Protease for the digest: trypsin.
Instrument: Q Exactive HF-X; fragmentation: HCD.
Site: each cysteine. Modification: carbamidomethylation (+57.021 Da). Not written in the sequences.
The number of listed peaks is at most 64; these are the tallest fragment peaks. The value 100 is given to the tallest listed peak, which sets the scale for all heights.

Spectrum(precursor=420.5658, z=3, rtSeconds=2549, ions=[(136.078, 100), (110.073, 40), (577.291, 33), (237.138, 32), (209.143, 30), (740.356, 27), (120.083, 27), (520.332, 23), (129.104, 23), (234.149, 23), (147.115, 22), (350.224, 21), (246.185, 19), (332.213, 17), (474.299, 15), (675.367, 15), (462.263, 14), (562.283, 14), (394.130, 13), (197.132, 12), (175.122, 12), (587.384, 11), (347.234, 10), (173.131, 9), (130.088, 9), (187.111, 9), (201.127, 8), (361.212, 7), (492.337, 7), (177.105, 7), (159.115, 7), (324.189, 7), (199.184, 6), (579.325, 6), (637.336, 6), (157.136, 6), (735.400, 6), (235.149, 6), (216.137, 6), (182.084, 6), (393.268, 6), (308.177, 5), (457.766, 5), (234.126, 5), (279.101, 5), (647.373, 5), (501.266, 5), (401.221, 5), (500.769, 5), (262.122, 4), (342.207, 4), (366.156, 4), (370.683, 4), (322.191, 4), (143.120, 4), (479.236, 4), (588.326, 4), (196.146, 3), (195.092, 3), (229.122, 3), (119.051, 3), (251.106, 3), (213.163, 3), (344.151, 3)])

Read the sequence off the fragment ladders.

For the precursor at m/z 420.5658 in charge state 3+, the neutral mass is 1258.676 Da.

Here is the y series, read from the C-terminus and starting from water plus a proton (19.018):
y1 147.115: +128.097 = K
y2 234.149: +87.034 = S
y3 347.234: +113.085 = L/I
y4 462.263: +115.029 = D
y5 577.291: +115.028 = D
y6 740.356: +163.065 = Y
From the final y ion to the full peptide (MH+): 519.33 = unidentified residues

b ions, from the N-terminus, starting at a proton (1.007):
b2 237.138: +236.131 = possibly H + V (order not shown)
b3 350.224: +113.086 = L/I
b5 520.332: +170.108 = possibly A + V, or G + L/I (order not shown)

So far the sequence reads <gap 236.131>L<gap 170.108>YDDLSK, with masses in place of the unread parts. Mass does not tell L from I, so L stands for either.

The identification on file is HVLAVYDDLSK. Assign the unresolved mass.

- HV: calculated 236.127, observed 236.131
- AV: calculated 170.106, observed 170.108
Calculated mass 1258.656 Da; observed 1258.676 Da.

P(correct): 99%
Peak assignments: [(110.073, "imm. H"), (129.104, "y1-H2O"), (130.088, "y1-NH3"), (136.078, "imm. Y"), (147.115, "y1"), (173.131, "int(LS-CO)"), (201.127, "int(LS)"), (209.143, "a2"), (213.163, "int(VL)"), (216.137, "y2-H2O"), (229.122, "int(DL)"), (234.149, "y2"), (237.138, "b2"), (251.106, "int(YD-CO)"), (279.101, "int(YD)"), (332.213, "b3-H2O"), (344.151, "int(DDL)"), (347.234, "y3"), (350.224, "b3"), (370.683, "y6++"), (394.130, "int(YDD)"), (462.263, "y4"), (492.337, "a5"), (520.332, "b5"), (577.291, "y5"), (740.356, "y6")]